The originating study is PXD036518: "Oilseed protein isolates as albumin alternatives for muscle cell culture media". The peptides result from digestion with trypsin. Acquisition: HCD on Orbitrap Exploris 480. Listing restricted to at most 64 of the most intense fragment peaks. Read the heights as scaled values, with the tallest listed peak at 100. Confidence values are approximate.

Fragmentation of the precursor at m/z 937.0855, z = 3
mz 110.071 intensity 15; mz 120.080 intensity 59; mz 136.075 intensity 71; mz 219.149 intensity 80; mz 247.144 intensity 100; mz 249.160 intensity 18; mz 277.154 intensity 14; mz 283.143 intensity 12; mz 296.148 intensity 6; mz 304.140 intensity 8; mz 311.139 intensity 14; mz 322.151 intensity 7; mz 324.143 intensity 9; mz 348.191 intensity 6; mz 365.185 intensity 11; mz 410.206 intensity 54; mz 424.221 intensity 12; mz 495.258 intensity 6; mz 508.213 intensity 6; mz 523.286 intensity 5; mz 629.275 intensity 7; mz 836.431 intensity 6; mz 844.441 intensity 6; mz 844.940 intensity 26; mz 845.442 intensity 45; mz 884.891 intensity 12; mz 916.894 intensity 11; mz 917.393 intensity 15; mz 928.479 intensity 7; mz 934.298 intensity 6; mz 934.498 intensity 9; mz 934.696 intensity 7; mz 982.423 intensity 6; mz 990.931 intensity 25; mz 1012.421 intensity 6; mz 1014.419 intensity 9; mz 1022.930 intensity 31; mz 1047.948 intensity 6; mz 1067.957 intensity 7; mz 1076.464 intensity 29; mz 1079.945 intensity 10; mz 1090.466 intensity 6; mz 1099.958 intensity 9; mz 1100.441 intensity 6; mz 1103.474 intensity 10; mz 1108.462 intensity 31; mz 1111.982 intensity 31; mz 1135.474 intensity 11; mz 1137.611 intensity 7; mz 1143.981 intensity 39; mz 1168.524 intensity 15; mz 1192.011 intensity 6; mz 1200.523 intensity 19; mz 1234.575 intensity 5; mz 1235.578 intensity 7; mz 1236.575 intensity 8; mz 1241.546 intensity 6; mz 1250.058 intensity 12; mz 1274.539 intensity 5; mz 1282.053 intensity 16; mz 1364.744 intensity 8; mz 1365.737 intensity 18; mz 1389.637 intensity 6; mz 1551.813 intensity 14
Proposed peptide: VFYLAGNPDIEYPETM(ox)QQQQQQK, carrying a calcium ion in place of two protons (+37.947 Da) at an undetermined site 0.35; alternatively anything else 0.65
Measured neutral mass: 2808.235 Da
Matched peaks: 120.080 -> imm. F, 136.075 -> imm. Y, 219.149 -> a2, 247.144 -> b2, 249.160 -> internal YL-CO, 277.154 -> internal YL, 283.143 -> internal FY-CO, 311.139 -> internal FY, 348.191 -> internal YLA, 410.206 -> b3, 424.221 -> internal FYL, 495.258 -> internal FYLA, 523.286 -> b4, 884.891 -> y14-CH4SO++, 916.894 -> y14++, 917.393 -> y14++ isotope, 990.931 -> y16-CH4SO++, 1014.419 -> y16-NH3++, 1022.930 -> y16++, 1047.948 -> y17-CH4SO++, 1076.464 -> y18-CH4SO++, 1079.945 -> y17++, 1099.958 -> y18-NH3++, 1108.462 -> y18++, 1111.982 -> y19-CH4SO++, 1135.474 -> y19-NH3++, 1143.981 -> y19++, 1168.524 -> y20-CH4SO++, 1192.011 -> y20-NH3++, 1200.523 -> y20++, 1250.058 -> y21-CH4SO++, 1282.053 -> y21++